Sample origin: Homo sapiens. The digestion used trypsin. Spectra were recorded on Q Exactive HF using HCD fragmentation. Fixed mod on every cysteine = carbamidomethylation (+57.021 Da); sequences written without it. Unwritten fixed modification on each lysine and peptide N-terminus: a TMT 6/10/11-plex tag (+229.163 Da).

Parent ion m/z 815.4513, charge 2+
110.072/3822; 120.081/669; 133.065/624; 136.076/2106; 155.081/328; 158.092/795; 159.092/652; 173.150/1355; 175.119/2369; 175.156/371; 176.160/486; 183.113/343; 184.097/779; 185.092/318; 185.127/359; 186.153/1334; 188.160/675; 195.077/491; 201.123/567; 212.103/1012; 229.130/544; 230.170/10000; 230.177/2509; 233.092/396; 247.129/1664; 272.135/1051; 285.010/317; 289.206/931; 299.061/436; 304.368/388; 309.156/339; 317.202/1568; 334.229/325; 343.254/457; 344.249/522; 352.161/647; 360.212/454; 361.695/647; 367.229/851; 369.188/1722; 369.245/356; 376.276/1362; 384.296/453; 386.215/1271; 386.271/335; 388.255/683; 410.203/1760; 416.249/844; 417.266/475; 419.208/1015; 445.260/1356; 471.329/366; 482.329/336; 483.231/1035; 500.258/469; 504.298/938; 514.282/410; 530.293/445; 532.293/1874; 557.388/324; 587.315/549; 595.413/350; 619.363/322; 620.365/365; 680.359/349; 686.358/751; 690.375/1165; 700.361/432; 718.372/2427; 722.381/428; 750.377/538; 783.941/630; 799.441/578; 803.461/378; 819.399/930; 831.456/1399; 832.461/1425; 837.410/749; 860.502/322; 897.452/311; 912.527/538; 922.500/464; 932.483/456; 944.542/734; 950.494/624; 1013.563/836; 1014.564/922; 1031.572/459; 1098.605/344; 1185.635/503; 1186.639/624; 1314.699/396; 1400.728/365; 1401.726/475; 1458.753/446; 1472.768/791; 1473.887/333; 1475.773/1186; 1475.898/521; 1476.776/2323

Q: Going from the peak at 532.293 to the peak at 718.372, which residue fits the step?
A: gap=186.079; residue=tryptophan (W); residue mass=186.079

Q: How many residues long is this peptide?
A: It contains 12 residues.

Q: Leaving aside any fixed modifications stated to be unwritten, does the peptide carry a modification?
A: No, none.

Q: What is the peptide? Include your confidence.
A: SQSWILSVNPNR (confident)

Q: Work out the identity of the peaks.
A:
175.12 → y1
386.22 → y3
500.26 → y4
686.36 → y6
799.44 → y7
912.53 → y8
1098.61 → y9
1185.64 → y10
317.20 → b1
445.26 → b2
532.29 → b3
718.37 → b4
831.46 → b5
944.54 → b6
1031.57 → b7
158.09 → y1-NH3
272.14 → y2-NH3
369.19 → y3-NH3
483.23 → y4-NH3
514.28 → b3-H2O
700.36 → b4-H2O
1013.56 → b7-H2O
289.21 → a1
417.27 → a2
504.30 → a3
690.38 → a4
803.46 → a5
159.09 → imm(W)
230.17 → cleaved tag
832.46 → b5 iso1
1014.56 → b7-H2O iso1
1186.64 → y10 iso1

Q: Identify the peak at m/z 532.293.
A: Assignment for m/z 532.293: b3, i.e. the first 3 residues (SQS), charge 1+.